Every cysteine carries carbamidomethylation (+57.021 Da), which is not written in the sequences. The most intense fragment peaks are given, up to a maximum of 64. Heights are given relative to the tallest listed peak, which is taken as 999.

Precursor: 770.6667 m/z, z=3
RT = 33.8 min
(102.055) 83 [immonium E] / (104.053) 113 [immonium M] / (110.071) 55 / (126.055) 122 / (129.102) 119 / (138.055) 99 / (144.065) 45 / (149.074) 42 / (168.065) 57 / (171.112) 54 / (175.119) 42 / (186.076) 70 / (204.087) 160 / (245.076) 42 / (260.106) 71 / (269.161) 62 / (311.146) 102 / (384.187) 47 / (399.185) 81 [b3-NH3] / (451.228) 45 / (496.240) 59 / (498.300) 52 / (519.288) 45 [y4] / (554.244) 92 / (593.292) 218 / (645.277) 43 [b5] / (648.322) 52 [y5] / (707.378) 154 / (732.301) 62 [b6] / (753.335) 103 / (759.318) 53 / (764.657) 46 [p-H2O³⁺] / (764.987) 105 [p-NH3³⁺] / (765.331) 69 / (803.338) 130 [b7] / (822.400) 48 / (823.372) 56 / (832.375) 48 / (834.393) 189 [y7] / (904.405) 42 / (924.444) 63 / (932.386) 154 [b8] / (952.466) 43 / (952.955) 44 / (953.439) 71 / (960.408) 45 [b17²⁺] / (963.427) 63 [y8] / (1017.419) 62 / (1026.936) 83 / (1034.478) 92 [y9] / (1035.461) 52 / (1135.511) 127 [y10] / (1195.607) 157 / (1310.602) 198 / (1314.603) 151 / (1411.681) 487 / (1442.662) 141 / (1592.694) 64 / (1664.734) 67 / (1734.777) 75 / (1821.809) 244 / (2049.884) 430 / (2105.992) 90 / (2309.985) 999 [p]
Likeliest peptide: RMQNDSAENETAEGEEKRES
Reliability: near certain
Other contenders: none close
PTMs: none
Chemical formula: C88H144N30O41S
Explained intensity: 34%
Backbone bonds with an ion: 11 of 19
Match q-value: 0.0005
Species: Mus musculus
Neutral mass: 2308.978 Da

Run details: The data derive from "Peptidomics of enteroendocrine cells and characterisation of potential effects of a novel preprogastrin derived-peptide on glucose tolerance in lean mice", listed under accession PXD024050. The material is from Mus musculus. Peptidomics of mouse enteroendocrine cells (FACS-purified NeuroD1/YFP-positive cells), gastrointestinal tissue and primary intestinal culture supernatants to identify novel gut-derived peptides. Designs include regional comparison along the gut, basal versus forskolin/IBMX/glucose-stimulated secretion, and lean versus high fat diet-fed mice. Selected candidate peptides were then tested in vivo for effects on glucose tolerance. No protease was added before measurement. Source instrument: Q Exactive.